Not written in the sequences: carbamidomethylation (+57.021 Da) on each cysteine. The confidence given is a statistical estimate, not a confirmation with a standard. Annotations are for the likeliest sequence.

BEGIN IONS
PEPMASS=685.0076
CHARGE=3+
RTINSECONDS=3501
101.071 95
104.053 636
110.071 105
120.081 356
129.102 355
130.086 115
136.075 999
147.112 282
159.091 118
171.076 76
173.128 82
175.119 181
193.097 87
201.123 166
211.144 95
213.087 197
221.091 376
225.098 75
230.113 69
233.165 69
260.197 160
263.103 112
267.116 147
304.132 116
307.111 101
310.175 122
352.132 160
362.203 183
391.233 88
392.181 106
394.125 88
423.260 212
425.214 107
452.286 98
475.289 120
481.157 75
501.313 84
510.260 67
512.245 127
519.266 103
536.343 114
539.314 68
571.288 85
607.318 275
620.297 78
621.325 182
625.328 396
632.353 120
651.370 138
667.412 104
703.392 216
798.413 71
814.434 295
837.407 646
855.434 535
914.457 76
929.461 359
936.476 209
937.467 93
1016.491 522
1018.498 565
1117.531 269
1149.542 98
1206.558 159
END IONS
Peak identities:
- 147.112: y1
- 260.197: y2
- 423.260: y3
- 536.343: y4
- 651.370: y5
- 814.434: y6
- 929.461: y7
- 1016.491: y8
- 1117.531: y9
- 201.123: b2
- 425.214: b4
- 512.245: b5
- 625.328: b6
- 837.407: b8
- 936.476: b9
- 519.266: b10^2
- 620.297: b12^2
- 129.102: y1-18
- 130.086: y1-17
- 607.318: b6-18
- 510.260: b10-18^2
- 173.128: a2
- 211.144: internal-LP
- 213.087: internal-PD
- 225.098: internal-SH
- 392.181: internal-YDI
- 394.125: internal-DYD
- 481.157: internal-SDYD
- 110.071: H immonium
- 136.075: Y immonium
Peptide: VTSHSLPDVTSDYDIYLK
Confidence in the match: secure, 99%
Monoisotopic mass: 2052.0052 Da; Precursor error: -2.0 ppm; Bond coverage: 14 of 17; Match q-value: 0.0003; Protein: Apolipophorins-like (LOC116289154, A0A6P8H676); Residues: 1777-1794; Measured neutral mass: 2052.001 Da; Residues whose order the peaks leave open: V1-T2, S3-H4, P7-D8

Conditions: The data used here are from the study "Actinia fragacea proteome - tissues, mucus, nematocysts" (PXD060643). Sample species: Actinia fragacea. Conditions of this sample: material: nematocysts; extract: SDT buffer protein extract, trypsin digest. enzyme=trypsin. The instrument in this experiment was Q Exactive HF.